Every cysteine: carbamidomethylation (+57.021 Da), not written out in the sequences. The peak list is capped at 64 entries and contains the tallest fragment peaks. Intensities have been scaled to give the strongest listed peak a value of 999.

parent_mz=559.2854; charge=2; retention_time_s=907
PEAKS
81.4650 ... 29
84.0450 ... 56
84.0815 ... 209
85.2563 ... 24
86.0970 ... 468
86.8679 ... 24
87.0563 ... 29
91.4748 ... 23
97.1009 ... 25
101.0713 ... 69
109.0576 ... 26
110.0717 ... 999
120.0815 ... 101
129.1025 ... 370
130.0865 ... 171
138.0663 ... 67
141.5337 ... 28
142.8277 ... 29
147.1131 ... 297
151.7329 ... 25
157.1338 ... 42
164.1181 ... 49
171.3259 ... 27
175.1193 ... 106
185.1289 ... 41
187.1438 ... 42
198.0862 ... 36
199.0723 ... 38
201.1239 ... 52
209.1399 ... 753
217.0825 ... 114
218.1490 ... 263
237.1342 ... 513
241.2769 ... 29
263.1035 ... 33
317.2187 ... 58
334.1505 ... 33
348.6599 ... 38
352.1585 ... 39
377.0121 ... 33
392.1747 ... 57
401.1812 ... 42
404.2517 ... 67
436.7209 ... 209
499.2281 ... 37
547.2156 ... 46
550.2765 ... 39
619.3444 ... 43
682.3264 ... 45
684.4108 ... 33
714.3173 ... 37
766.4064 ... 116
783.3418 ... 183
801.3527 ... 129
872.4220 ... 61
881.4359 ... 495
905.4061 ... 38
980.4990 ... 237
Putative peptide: HVDFSQSVAK
Confidence: confident, 99%
Modifications: none
Calculated monoisotopic mass: 1116.5564 Da
Explained intensity: 76%
Bonds covered: 8 of 9
Protein: Peptidyl-prolyl cis-trans isomerase-like 4 (PPIL4, Q8WUA2)
Organism: Homo sapiens
Measured neutral mass: 1116.556 Da
What each peak is: 147.1131 [y1]; 218.1490 [y2]; 317.2187 [y3]; 404.2517 [y4]; 619.3444 [y6]; 766.4064 [y7]; 881.4359 [y8]; 980.4990 [y9]; 237.1342 [b2]; 352.1585 [b3]; 499.2281 [b4]; 714.3173 [b6]; 801.3527 [b7]; 401.1812 [b7++]; 129.1025 [y1-H2O]; 130.0865 [y1-NH3]; 201.1239 [y2-NH3]; 334.1505 [b3-H2O]; 348.6599 [b6-H2O++]; 783.3418 [b7-H2O]; 392.1747 [b7-H2O++]; 209.1399 [a2]; 550.2765 [p-H2O++]; 263.1035 [internal-DF]; 84.0450 [immonium Q-NH3]; 84.0815 [immonium K-NH3]; 101.0713 [immonium Q]; 110.0717 [immonium H]; 120.0815 [immonium F]

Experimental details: Source organism: Homo sapiens. Experimental condition: run type: fraction series; strain: Hep3B; material: cells; health: hepatocellular carcinoma; method: Q Exactive, data-dependent LC-MS/MS; fraction: fraction 1. Fragmentation was carried out by HCD.